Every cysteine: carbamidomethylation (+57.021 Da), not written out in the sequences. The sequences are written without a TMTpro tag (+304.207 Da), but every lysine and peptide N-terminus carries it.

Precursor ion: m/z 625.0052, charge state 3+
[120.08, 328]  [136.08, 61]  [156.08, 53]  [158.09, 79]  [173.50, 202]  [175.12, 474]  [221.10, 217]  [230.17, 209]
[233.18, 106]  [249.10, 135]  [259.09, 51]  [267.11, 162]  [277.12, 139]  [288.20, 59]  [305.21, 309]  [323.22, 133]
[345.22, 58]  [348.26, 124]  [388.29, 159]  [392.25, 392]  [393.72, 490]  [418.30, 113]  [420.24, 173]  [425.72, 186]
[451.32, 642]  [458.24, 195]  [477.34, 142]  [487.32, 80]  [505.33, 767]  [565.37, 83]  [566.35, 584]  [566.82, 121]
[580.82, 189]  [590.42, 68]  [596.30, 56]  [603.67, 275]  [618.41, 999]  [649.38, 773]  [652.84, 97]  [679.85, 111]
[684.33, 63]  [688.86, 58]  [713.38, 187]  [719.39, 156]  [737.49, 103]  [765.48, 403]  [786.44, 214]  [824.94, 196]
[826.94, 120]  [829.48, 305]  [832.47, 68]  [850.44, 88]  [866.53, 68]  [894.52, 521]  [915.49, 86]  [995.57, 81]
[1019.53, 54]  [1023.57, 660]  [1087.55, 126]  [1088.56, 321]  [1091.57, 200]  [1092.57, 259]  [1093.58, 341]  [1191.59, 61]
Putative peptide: SIIFEEHM(ox)DK
Posterior probability: 99%
Modifications: oxidation on M8 | Molecular formula: C71[13C]14H135N15[15N]4O25S | Calculated mass: 1871.9948 Da | Cleavages seen: 9 of 9 | Neutral mass: 1871.994 Da
Assignments:
- 120.08: imm F
- 249.10: EH-H2O internal
- 259.09: EE internal
- 267.11: EH internal
- 277.12: FE internal
- 305.21: intact tag
- 392.25: b1
- 393.72: y4-CH4SO²⁺
- 425.72: y4²⁺
- 451.32: y1
- 477.34: a2
- 487.32: b2-H2O
- 505.33: b2
- 566.35: y2
- 580.82: b7²⁺
- 590.42: a3
- 603.67: p-CH4SO³⁺
- 618.41: b3
- 649.38: y3-CH4SO
- 713.38: y3
- 737.49: a4
- 765.48: b4
- 786.44: y4-CH4SO
- 850.44: y4
- 866.53: a5
- 894.52: b5
- 915.49: y5-CH4SO
- 995.57: a6
- 1023.57: b6
- 1191.59: y7-CH4SO

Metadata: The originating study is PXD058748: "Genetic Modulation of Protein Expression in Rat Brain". Sample organism: Rattus norvegicus. Sample details: material: whole brain. Proteins were proteolysed with trypsin. Fragmentation was carried out by HCD, with Orbitrap Fusion as the instrument.